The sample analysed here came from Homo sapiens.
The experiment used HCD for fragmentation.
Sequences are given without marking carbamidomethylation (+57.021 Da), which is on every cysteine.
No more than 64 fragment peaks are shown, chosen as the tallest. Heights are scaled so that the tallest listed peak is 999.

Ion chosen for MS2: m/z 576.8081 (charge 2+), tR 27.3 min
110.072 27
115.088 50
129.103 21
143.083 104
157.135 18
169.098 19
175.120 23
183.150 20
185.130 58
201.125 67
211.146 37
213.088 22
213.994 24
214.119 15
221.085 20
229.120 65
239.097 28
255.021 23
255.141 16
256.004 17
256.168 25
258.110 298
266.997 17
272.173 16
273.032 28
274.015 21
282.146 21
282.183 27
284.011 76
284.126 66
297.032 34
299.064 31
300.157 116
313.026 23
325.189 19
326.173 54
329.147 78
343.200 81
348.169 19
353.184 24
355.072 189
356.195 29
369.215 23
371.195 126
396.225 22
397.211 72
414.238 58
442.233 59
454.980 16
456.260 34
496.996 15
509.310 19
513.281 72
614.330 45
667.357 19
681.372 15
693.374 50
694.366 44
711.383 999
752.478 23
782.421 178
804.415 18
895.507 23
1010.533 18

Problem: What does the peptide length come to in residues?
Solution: 12 residues in total.

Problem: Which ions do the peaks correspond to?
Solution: [(175.120, "y1"), (272.173, "y2"), (456.260, "y4"), (513.281, "y5"), (614.330, "y6"), (711.383, "y7"), (356.195, "y7++"), (782.421, "y8"), (895.507, "y9"), (1010.533, "y10"), (143.083, "b2"), (258.110, "b3"), (371.195, "b4"), (442.233, "b5"), (693.374, "y7-H2O"), (353.184, "b4-H2O"), (115.088, "a2"), (343.200, "a4"), (414.238, "a5"), (157.135, "int(LA-CO)"), (169.098, "int(AP)"), (185.130, "int(LA)"), (201.125, "int(DL-CO)"), (229.120, "int(DL)"), (282.146, "int(PSP)"), (282.183, "int(LAP)"), (300.157, "int(ADL)"), (397.211, "int(DLAP)")]

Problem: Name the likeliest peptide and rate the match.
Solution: AADLAPTGPSPR [99%]

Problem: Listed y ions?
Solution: y1, y2, y4, y5, y6, y7, y8, y9 and y10.

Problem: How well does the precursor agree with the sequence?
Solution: Taking 576.8040 as the calculated m/z, the error equals +7.1 ppm.

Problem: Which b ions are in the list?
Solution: b2, b3, b4 and b5.

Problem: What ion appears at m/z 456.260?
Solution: Ion: y4. m/z: 456.260. Corresponds to the last 4 residues (PSPR), charge 1+.